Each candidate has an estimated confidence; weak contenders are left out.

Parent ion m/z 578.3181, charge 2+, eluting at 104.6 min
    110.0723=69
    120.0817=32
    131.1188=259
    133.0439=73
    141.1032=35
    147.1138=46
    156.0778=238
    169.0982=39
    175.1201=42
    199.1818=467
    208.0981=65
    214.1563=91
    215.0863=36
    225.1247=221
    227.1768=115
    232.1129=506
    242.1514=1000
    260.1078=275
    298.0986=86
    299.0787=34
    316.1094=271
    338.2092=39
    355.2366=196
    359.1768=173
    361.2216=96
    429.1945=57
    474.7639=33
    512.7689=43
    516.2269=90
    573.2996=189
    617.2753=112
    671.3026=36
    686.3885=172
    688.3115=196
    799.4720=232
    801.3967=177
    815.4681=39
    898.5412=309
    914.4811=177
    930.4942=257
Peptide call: IQIIATSLC(cam)H - 0.99
PTMs: carbamidomethylation on C9
Elemental formula: C50H86N14O15S
Backbone bonds with an ion: 8 of 9
From protein: All-trans-retinol dehydrogenase [NAD(+)] ADH4 (ADH4, P08319)
Species: Homo sapiens
Residues whose order the peaks leave open: I1-Q2
What each peak is: 242.1514: b2, 199.1818: II-CO internal, 316.1094: y2, 156.0778: y1, 225.1247: b2-NH3, 355.2366: b3, 688.3115: y6, 801.3967: y7, 914.4811: y8, 227.1768: II internal, 617.2753: y5, 214.1563: a2, 516.2269: y4, 298.0986: y2-H2O, 133.0439: C(cam) immonium, 110.0723: H immonium, 429.1945: y3, 512.7689: y9-H2O++, 338.2092: b3-NH3

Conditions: Taxonomy: Homo sapiens. Experimental condition: method: Q Exactive, LC-MS/MS. Fragmentation = HCD.